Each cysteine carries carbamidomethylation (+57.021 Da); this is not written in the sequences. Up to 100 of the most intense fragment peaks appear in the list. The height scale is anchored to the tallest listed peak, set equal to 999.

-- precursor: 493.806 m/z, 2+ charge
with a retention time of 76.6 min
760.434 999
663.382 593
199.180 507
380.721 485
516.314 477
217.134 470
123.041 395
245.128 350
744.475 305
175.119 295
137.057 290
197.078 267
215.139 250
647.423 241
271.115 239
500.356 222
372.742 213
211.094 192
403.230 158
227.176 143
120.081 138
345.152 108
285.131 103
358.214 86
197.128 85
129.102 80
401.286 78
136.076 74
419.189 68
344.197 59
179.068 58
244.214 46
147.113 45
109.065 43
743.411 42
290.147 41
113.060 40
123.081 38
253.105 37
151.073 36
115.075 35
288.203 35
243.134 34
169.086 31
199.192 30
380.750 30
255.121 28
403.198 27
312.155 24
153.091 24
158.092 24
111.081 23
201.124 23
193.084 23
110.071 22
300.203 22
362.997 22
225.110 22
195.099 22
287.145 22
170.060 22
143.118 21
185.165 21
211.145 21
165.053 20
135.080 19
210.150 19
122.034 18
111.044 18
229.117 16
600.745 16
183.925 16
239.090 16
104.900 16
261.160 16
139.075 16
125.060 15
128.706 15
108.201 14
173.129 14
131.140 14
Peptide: ILPFLLDR (prob. 0.99)
Modifications: none
Calculated mass: 985.5961 Da
Explained intensity: 53%
Organism: Entamoeba histolytica
Observed mass: 985.597 Da
Order taken from the database: none
Peak labels: 175.119 -> y1; 290.147 -> y2; 403.230 -> y3; 516.314 -> y4; 663.382 -> y5; 760.434 -> y6; 380.721 -> y6++; 227.176 -> b2; 158.092 -> y1-NH3; 743.411 -> y6-NH3; 199.180 -> a2; 201.124 -> int LD-CO; 211.145 -> int LP; 217.134 -> int PF-CO; 229.117 -> int LD; 245.128 -> int PF; 261.160 -> int FL; 358.214 -> int LPF; 120.081 -> immonium F

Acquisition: Sampled organism(s): Entamoeba histolytica HM-1:IMSS. Recorded for this sample: strain: HM-1:IMSS; material: trophozoites; genotype: HA-EhRacM overexpression; treatment: DSP crosslinking; medium: BIS medium; extract: anti-HA co-immunoprecipitation eluate. enzyme=trypsin. Source instrument: Orbitrap Fusion Lumos.